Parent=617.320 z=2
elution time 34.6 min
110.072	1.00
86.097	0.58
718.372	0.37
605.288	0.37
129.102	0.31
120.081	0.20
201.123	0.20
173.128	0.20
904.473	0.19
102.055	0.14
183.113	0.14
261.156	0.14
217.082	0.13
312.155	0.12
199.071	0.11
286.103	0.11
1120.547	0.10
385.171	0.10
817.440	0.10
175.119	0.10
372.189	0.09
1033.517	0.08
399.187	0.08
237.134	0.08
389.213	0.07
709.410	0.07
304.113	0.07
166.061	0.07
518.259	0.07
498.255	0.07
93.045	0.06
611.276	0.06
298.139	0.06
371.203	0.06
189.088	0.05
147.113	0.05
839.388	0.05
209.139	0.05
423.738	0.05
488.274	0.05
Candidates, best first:
  LSESVISEQNK: 99%
Modified residues: none; Chemical formula: C51H88N14O21; Calculated mass: 1232.6248 Da; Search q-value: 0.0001; Observed mass: 1232.625 Da; Order not shown by the fragments: none
Annotation:
- 86.10: imm. L/I
- 718.37: y6
- 605.29: y5
- 129.10: y1-18
- 201.12: b2
- 173.13: a2
- 904.47: y8
- 102.06: imm. E
- 183.11: b2-18
- 261.16: y2
- 217.08: internal SE
- 312.16: b3-18
- 199.07: internal SE-18
- 286.10: internal SES-18
- 1120.55: y10
- 817.44: y7
- 372.19: y3-17
- 1033.52: y9
- 399.19: b4-18
- 389.21: y3
- 304.11: internal SES
- 518.26: y4
- 498.26: b5-18
- 371.20: y3-18
- 189.09: internal SE-28
- 147.11: y1

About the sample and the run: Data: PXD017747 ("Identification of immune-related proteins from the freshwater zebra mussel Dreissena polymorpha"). The sample analysed here came from Dreissena polymorpha. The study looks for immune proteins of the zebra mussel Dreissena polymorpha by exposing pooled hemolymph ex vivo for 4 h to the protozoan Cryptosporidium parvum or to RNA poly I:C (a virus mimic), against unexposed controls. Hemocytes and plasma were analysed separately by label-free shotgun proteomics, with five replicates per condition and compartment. Protease used: trypsin. Instrument used: Q Exactive HF.